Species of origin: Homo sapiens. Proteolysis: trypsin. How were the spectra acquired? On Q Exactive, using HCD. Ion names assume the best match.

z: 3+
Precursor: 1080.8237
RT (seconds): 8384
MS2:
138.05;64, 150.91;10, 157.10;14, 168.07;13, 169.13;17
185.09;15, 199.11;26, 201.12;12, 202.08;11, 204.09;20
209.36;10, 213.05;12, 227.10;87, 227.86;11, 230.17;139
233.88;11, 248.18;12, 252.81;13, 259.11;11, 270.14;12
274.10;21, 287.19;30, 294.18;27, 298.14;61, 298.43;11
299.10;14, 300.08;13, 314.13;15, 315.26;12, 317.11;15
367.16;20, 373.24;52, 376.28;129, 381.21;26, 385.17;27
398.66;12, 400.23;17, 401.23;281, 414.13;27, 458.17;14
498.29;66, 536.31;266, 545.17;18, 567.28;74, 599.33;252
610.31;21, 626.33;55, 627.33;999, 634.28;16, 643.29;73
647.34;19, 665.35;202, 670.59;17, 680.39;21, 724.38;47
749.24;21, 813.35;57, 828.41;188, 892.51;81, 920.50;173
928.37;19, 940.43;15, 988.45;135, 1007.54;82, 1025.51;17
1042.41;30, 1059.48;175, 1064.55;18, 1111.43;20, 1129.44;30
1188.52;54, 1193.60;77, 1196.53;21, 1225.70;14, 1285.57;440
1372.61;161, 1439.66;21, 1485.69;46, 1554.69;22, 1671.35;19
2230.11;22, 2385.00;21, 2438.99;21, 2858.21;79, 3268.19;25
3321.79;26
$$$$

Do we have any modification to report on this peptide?
Yes. What should be reported: a TMT 6/10/11-plex tag on the N-terminus, carbamidomethylation on C21, carbamidomethylation on C24 and a TMT 6/10/11-plex tag on K25.

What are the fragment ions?
376.28 y1 +K[+229.1629], 536.31 y2 +C[+57.0215], 665.35 y3 +E, 828.41 y4 +Y, 988.45 y5 +C[+57.0215], 1059.48 y6 +A, 1188.52 y7 +E, 1285.57 y8 +P, 643.29 y8++, 1372.61 y9 +S, 1485.69 y10 +L, 287.19 b1 +[+229.1629]-G, 401.23 b2 +N, 498.29 b3 +P, 627.33 b4 +E, 724.38 b5 +P, 920.50 b7 +PV, 1007.54 b8 +S, 1064.55 b9 +G, 1193.60 b10 +E, 1439.66 b12 +MD, 1554.69 b13 +D, 647.34 y3-H2O, 634.28 y8-H2O++, 610.31 b4-NH3, 373.24 a2, 599.33 a4, 892.51 a7, 157.10 internal SP-CO, 185.09 internal SP, 199.11 internal PE-CO, 201.12 internal SL, 202.08 internal NS, 227.10 internal PE, 274.10 internal SGE, 294.18 internal PPV, 298.14 internal PEA, 299.10 internal DNS-H2O, 314.13 internal SPE, 317.11 internal DNS, 381.21 internal PPVS, 385.17 internal SPEA, 458.17 internal PEAC[+57.0215], 567.28 internal PPVSGE, 230.17 whole tag

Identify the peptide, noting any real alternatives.
[+229.1629]-GNPEPPVSGEMDDNSLSPEAC[+57.0215]YEC[+57.0215]K[+229.1629]
ID confidence: 99%